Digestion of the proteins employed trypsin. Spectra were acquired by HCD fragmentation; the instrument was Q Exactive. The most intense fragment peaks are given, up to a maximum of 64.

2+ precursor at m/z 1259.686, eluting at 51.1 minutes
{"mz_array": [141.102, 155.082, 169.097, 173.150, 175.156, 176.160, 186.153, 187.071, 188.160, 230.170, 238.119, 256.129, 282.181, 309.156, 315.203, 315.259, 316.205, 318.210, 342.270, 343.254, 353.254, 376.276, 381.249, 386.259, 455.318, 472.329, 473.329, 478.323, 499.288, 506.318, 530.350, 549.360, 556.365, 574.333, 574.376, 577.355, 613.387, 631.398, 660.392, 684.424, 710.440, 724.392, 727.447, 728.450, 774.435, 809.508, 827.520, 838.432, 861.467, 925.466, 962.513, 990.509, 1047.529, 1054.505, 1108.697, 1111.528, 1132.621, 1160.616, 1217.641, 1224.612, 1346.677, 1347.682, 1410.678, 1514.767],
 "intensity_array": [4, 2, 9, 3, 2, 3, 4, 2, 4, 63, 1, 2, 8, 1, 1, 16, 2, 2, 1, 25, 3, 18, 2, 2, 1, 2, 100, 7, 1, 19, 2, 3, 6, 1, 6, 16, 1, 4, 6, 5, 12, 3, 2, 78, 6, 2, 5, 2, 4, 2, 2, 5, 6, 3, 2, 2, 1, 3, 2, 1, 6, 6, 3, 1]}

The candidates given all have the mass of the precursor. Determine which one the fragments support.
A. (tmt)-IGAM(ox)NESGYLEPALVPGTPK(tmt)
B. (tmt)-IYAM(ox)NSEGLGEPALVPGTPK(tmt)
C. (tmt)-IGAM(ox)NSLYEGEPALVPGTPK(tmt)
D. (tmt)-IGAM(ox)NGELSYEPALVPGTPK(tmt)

Best fit: B
The number of matched b and y ions is 9 for A, 17 for B, 10 for C and 9 for D.

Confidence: very strong, 99%
Fragment matches: y2 = 473.329, y5 = 728.450, cleaved tag = 230.170, b1 = 343.254, b2 = 506.318, y1 = 376.276, a1 = 315.259, b3 = 577.355, y5-H2O = 710.440, PA internal = 169.097, PAL internal = 282.181, a2 = 478.323, y3-H2O = 556.365, b4-CH4SO = 660.392, y3 = 574.376, b5-CH4SO = 774.435, b11-CH4SO = 1346.677, b11-CH4SO isotope = 1347.682, b8-CH4SO = 1047.529, y6 = 827.520, b7-CH4SO = 990.509, y4 = 631.398, b6-CH4SO = 861.467, PA-CO internal = 141.102, b9-CH4SO = 1160.616, b4 = 724.392, a3 = 549.360, b7 = 1054.505, b11 = 1410.678, y9 = 1108.697, b5 = 838.432, b10-CH4SO = 1217.641, b8 = 1111.528, EG internal = 187.071, PG internal = 155.082, PGT internal = 256.129, PALV internal = 381.249, y6-H2O = 809.508, y17-H2O 2+ = 962.513, b6 = 925.466, y2-H2O = 455.318, y4-H2O = 613.387, b9 = 1224.612, b13-CH4SO = 1514.767, PGT-H2O internal = 238.119